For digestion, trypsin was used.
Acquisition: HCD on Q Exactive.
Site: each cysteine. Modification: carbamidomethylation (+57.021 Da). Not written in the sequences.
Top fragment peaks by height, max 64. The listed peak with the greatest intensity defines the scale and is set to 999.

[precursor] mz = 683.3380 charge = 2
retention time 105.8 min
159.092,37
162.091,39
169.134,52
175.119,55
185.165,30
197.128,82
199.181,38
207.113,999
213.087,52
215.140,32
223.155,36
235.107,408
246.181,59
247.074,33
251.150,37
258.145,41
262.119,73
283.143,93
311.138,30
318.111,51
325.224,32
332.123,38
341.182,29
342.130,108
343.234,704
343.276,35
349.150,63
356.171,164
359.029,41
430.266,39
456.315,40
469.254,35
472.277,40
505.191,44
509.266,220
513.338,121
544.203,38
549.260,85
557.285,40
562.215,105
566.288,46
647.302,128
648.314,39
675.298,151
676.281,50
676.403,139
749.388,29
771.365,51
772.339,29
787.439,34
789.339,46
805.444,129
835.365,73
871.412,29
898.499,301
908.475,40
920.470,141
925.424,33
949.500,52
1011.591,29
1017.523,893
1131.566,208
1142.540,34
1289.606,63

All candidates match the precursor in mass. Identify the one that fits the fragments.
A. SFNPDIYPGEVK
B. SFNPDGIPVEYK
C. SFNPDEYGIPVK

Final answer: C, SFNPDEYGIPVK.

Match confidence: near certain
Assignments: y2 at 246.181 | y3 at 343.234 | y4 at 456.315 | y5 at 513.338 | y6 at 676.403 | y7 at 805.444 | y8 at 920.470 | y9 at 1017.523 | y9^2 at 509.266 | y10 at 1131.566 | y10^2 at 566.288 | b2 at 235.107 | b3 at 349.150 | y3-H2O at 325.224 | y7-H2O at 787.439 | y10-H2O^2 at 557.285 | b3-NH3 at 332.123 | b5-NH3 at 544.203 | a2 at 207.113 | PV-CO internal at 169.134 | PV internal at 197.128 | PD internal at 213.087 | FN internal at 262.119 | PDE internal at 342.130 | PDEY internal at 505.191 | PDEYG internal at 562.215 | PDEYGI internal at 675.298